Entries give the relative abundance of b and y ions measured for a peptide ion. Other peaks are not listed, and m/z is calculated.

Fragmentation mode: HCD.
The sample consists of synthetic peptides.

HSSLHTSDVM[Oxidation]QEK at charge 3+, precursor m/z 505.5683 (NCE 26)
147.113 ... 18 "y1+" / 225.098 ... 16 "b2+" / 276.155 ... 8 "y2+" / 281.640 ... 100 "b5++" / 312.130 ... 4 "b3+" / 332.164 ... 70 "b6++" / 375.680 ... 14 "b7++" / 404.214 ... 4 "y3+" / 425.214 ... 54 "b4+" / 426.692 ... 2 "y7++"
433.194 ... 44 "b8++" / 477.216 ... 16 "y8++" / 482.728 ... 22 "b9++" / 545.745 ... 14 "y9++" / 551.249 ... 14 "y4+" / 556.245 ... 24 "b10++" / 562.273 ... 30 "b5+" / 620.275 ... 14 "b11++" / 645.803 ... 14 "y11++" / 650.318 ... 20 "y5+"
684.796 ... 12 "b12++" / 689.319 ... 56 "y12++" / 765.345 ... 32 "y6+" / 852.377 ... 58 "y7+" / 865.380 ... 2 "b8+" / 953.424 ... 44 "y8+" / 964.448 ... 2 "b9+" / 1111.484 ... 4 "b10+"

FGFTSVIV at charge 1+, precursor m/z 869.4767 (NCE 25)
231.170 ... 22 "y2+" / 453.213 ... 43 "b4+" / 540.245 ... 41 "b5+" / 639.314 ... 100 "b6+" / 752.398 ... 72 "b7+"

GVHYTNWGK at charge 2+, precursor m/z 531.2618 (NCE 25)
147.113 ... 3 "y1+" / 157.097 ... 2 "b2+" / 204.134 ... 5 "y2+" / 294.156 ... 20 "b3+" / 390.214 ... 3 "y3+" / 453.217 ... 100 "y7++" / 457.219 ... 4 "b4+" / 502.751 ... 3 "y8++" / 504.257 ... 2 "y4+" / 558.267 ... 2 "b5+"
605.304 ... 11 "y5+" / 672.310 ... 2 "b6+" / 768.367 ... 28 "y6+" / 858.389 ... 3 "b7+" / 905.426 ... 7 "y7+" / 915.411 ... 3 "b8+"

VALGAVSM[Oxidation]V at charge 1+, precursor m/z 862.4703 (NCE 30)
171.113 ... 10 "b2+" / 265.122 ... 29 "y2+" / 284.197 ... 5 "b3+" / 341.218 ... 24 "b4+" / 352.154 ... 60 "y3+" / 412.255 ... 100 "b5+" / 451.222 ... 19 "y4+" / 511.324 ... 27 "b6+" / 522.259 ... 5 "y5+" / 579.281 ... 9 "y6+"
598.356 ... 6 "b7+" / 692.365 ... 13 "y7+" / 745.391 ... 6 "b8+" / 763.402 ... 2 "y8+"

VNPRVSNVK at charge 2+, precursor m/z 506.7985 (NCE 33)
147.113 ... 54 "y1+" / 234.140 ... 3 "b4++" / 246.181 ... 16 "y2+" / 283.674 ... 14 "b5++" / 327.190 ... 7 "b6++" / 360.224 ... 6 "y3+" / 384.212 ... 3 "b7++" / 433.746 ... 3 "b8++" / 447.256 ... 12 "y4+" / 467.272 ... 3 "b4+"
566.341 ... 28 "b5+" / 653.373 ... 25 "b6+" / 767.416 ... 100 "b7+" / 866.484 ... 29 "b8+"

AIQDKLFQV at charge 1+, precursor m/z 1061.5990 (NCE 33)
185.128 ... 28 "b2+" / 313.187 ... 37 "b3+" / 428.214 ... 27 "b4+" / 556.309 ... 20 "b5+" / 634.392 ... 22 "y5+" / 669.393 ... 100 "b6+" / 816.461 ... 35 "b7+"

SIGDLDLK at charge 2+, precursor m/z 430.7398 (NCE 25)
147.113 ... 2 "y1+" / 201.123 ... 21 "b2+" / 258.145 ... 1 "b3+" / 260.197 ... 13 "y2+" / 375.224 ... 4 "y3+" / 387.224 ... 3 "y7++" / 486.256 ... 2 "b5+" / 488.308 ... 8 "y4+" / 603.335 ... 3 "y5+" / 660.356 ... 100 "y6+"

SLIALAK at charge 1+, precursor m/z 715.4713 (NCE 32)
147.113 ... 18 "y1+" / 201.123 ... 30 "b2+" / 218.150 ... 22 "y2+" / 314.207 ... 69 "b3+" / 331.234 ... 30 "y3+" / 385.245 ... 100 "b4+" / 402.271 ... 36 "y4+" / 498.329 ... 21 "b5+" / 515.355 ... 15 "y5+" / 569.366 ... 6 "b6+"

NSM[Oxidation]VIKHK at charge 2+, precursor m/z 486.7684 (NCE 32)
147.113 ... 100 "y1+" / 202.082 ... 41 "b2+" / 284.172 ... 75 "y2+" / 349.118 ... 39 "b3+" / 386.231 ... 22 "y6++" / 412.267 ... 30 "y3+" / 413.716 ... 7 "b7++" / 429.747 ... 71 "y7++" / 448.186 ... 34 "b4+" / 525.351 ... 45 "y4+"
561.270 ... 7 "b5+" / 624.419 ... 66 "y5+" / 771.455 ... 36 "y6+" / 826.424 ... 7 "b7+" / 858.487 ... 13 "y7+"

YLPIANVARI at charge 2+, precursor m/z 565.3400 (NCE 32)
132.102 ... 1 "y1+" / 277.155 ... 11 "b2+" / 288.203 ... 2 "y2+" / 359.240 ... 6 "y3+" / 374.207 ... 1 "b3+" / 427.266 ... 93 "y8++" / 458.309 ... 5 "y4+" / 483.808 ... 2 "y9++" / 572.352 ... 19 "y5+" / 643.389 ... 100 "y6+"
756.473 ... 27 "y7+" / 853.525 ... 93 "y8+"

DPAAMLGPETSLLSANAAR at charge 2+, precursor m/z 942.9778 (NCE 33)
175.119 ... 13 "y1+" / 213.087 ... 14 "b2+" / 246.156 ... 2 "y2+" / 284.124 ... 63 "b3+" / 317.193 ... 3 "y3+" / 355.161 ... 100 "b4+" / 431.236 ... 3 "y4+" / 486.202 ... 55 "b5+" / 502.273 ... 5 "y5+" / 589.305 ... 17 "y6+"
599.286 ... 23 "b6+" / 615.328 ... 4 "y12++" / 656.307 ... 14 "b7+" / 700.381 ... 1 "y14++" / 702.389 ... 11 "y7+" / 815.473 ... 6 "y8+" / 902.505 ... 12 "y9+" / 1003.553 ... 14 "y10+" / 1132.596 ... 2 "y11+" / 1229.648 ... 53 "y12+"
1286.670 ... 87 "y13+" / 1399.754 ... 22 "y14+" / 1530.794 ... 5 "y15+"

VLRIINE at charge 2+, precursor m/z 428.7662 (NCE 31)
148.060 ... 78 "y1+" / 262.103 ... 30 "y2+" / 369.261 ... 74 "b3+" / 482.345 ... 71 "b4+" / 595.429 ... 96 "b5+" / 644.373 ... 71 "y5+" / 709.472 ... 100 "b6+" / 757.457 ... 49 "y6+"